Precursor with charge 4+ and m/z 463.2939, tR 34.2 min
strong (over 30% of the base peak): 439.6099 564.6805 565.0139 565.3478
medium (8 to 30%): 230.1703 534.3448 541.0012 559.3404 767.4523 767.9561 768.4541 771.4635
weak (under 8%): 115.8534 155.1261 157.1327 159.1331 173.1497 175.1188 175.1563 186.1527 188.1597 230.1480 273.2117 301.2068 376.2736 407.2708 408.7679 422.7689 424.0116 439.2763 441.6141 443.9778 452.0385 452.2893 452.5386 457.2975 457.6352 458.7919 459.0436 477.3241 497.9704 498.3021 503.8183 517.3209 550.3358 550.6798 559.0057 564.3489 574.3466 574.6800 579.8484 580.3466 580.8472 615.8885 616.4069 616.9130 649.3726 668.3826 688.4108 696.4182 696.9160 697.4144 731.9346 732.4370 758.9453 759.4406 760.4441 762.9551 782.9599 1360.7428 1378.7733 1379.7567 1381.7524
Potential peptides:
1) (tmt)-AGK(tmt)EK(tmt)DGTK(tmt) [99%]
Modifications: a TMT 6/10/11-plex tag on the N-terminus, a TMT 6/10/11-plex tag on K3, a TMT 6/10/11-plex tag on K5 and a TMT 6/10/11-plex tag on K9
Backbone bonds with an ion: 6 of 8
From protein: Chromobox protein homolog 3 (Cbx3, P23198)
Position in protein: 82-90
Measured neutral mass: 1849.146 Da
Order taken from the database: G2-E4
Fragment ions: intact tag = 230.1703, a1 = 273.2117, b1 = 301.2068, y1 = 376.2736, b4^2 = 422.7689, b6^3 = 439.6099, p-H2O^4 = 458.7919, p-H2O^4 isotope = 459.0436, y2 = 477.3241, y5^2 = 503.8183, y8^3 = 517.3209, y3 = 534.3448, y6-H2O^2 = 559.3404, y4 = 649.3726

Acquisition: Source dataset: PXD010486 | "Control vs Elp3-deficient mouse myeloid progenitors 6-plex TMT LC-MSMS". Material from Mus musculus was analysed. The study asks how loss of the tRNA-modifying Elongator subunit Elp3 changes the proteome of mouse bone marrow myeloid progenitors. Three pooled control (Elp3fl/fl) and three Elp3-deficient (Elp3fl/fl vav-iCre) samples were labelled with TMT 6-plex, combined and analysed together. Sample details: material: bone marrow myeloid progenitor cells (Lineage- Sca1- Kit+); genotypes mixed: control (Elp3 floxed) and Elp3-deficient (Elp3 floxed vav-iCre), 3 each. Proteolysis: trypsin. Run on Q Exactive.